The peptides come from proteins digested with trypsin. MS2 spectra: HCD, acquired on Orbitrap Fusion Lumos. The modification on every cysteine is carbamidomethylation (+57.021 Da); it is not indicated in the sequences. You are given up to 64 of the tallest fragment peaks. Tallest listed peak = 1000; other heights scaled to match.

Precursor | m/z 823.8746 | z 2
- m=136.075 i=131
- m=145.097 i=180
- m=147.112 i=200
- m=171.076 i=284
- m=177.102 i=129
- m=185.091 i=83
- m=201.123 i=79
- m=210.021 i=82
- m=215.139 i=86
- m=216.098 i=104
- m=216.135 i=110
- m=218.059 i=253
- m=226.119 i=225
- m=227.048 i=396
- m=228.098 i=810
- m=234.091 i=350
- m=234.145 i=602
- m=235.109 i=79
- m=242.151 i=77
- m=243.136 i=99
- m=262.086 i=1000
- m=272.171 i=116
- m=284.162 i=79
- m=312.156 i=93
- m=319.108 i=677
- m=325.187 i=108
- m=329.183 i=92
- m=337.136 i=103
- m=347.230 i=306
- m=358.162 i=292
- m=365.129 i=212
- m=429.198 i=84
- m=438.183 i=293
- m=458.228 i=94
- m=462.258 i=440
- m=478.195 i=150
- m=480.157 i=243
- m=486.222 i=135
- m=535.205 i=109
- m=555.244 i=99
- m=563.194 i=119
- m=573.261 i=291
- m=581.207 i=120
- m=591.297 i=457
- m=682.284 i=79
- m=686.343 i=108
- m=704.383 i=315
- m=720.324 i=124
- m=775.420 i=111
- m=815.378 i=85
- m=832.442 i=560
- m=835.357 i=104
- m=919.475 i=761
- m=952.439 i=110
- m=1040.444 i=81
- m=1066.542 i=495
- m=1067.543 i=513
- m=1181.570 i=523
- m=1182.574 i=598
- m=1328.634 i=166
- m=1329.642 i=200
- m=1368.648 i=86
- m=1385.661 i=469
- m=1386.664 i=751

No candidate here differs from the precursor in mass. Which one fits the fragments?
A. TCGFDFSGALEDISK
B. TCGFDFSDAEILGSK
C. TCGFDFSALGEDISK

The answer is TCGFDFSGALEDISK, option A.

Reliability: 99%
Annotated peaks: [(147.112, "y1"), (201.123, "internal-IS"), (215.139, "internal-LE-CO"), (216.098, "internal-SGA"), (216.135, "y2-H2O"), (218.059, "internal-CG"), (234.091, "a2"), (234.145, "y2"), (235.109, "internal-FS"), (242.151, "internal-GAL"), (243.136, "internal-LE"), (262.086, "b2"), (319.108, "b3"), (329.183, "internal-SGAL"), (347.230, "y3"), (358.162, "internal-LED"), (365.129, "internal-CGF"), (429.198, "internal-ALED"), (462.258, "y4"), (480.157, "internal-CGFD"), (563.194, "b5-H2O"), (581.207, "b5"), (591.297, "y5"), (704.383, "y6"), (775.420, "y7"), (832.442, "y8"), (919.475, "y9"), (1066.542, "y10"), (1067.543, "y10 isotope"), (1181.570, "y11"), (1182.574, "y11 isotope"), (1328.634, "y12"), (1329.642, "y12 isotope"), (1385.661, "y13"), (1386.664, "y13 isotope")]